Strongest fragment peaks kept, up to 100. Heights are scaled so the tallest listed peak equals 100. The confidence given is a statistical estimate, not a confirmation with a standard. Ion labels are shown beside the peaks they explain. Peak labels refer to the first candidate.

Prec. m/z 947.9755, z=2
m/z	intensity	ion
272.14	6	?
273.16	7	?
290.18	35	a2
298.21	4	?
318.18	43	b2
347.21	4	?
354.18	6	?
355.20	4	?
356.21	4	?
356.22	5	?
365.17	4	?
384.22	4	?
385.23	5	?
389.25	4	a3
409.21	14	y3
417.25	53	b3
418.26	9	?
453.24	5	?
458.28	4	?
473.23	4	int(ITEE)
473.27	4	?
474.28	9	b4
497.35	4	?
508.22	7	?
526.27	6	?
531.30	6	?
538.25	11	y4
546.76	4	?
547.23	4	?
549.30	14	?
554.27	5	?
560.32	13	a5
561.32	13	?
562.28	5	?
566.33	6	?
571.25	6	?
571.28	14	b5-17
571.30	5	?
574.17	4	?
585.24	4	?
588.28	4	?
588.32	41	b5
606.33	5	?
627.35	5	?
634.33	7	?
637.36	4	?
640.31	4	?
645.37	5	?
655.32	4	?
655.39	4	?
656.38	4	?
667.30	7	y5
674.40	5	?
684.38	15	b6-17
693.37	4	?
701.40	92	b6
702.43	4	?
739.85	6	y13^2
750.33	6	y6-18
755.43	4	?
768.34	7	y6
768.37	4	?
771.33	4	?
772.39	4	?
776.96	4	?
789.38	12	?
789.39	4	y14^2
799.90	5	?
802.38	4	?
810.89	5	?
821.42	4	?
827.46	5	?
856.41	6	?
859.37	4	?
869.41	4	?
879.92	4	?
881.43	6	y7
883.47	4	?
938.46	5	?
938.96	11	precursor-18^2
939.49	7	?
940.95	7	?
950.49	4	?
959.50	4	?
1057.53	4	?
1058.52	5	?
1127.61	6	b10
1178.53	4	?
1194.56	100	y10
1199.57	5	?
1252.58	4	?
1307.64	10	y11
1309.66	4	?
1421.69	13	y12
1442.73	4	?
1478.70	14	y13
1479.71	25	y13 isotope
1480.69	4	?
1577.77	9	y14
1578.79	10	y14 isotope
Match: [Carbamidomethyl]-LFVGNLPTDITEEDFK
Estimated confidence: 75%

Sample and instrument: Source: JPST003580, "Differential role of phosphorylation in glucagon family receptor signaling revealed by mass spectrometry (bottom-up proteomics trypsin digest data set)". The sample material stems from Homo sapiens. Recorded for this sample: strain: FreeStyle 293-F; material: cells; treatment: biotinylated GCGR agonist; dose: 1 µM; time: 10 min. Proteins were proteolysed with trypsin.